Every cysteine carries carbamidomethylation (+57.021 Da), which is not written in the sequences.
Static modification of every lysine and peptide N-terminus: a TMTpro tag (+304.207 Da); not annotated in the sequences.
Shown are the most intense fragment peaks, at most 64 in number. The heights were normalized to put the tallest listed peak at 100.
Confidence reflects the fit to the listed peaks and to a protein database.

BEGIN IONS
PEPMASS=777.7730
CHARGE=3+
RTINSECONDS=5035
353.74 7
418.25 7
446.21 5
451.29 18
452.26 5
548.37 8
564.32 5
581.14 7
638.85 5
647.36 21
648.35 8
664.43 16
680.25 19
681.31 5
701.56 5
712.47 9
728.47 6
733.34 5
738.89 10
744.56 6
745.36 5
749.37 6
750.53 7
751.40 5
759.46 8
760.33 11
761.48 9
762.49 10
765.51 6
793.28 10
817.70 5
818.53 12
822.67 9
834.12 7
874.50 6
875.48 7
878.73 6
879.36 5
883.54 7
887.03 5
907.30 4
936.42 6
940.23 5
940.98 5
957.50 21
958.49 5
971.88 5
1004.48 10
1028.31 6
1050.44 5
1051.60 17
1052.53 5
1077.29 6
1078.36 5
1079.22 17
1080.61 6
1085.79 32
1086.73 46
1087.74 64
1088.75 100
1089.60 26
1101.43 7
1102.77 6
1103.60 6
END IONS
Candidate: LSQELEYLTEDVKR (prob. 0.90)
Chemical formula: C91[13C]14H173N21[15N]4O33
Calculated monoisotopic mass: 2330.2979 Da
Precursor error: -0.3 ppm
Matched intensity: 15%
Bonds covered: 6 of 13
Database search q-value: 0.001
Protein match: Nucleoprotein TPR (TPR, P12270)
Taxon: Homo sapiens
Neutral mass: 2330.297 Da
Stretches of unproven order: S2-E4, Y7-L8, T9-K13
Ions assigned:
418.25: b1
664.43: y8(2+)
762.49: b4
875.48: b5
957.50: y13(2+)
1004.48: b6
1051.60: y6
1052.53: y6+i
1079.22: b13(2+)

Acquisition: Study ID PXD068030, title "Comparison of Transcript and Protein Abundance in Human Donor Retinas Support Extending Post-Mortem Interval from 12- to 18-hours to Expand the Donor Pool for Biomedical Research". Sample from Homo sapiens. Sample details: material: retina (macular punch inferior to fovea); mixed in multiplex: post-mortem interval 12 h and 18 h, 7 donors; fraction: high pH fraction 25% acetonitrile. Proteins were subjected to digestion with trypsin. Instrument: Orbitrap Eclipse; fragmentation: CID. Fragment masses are of low resolution, good to about 0.5 m/z.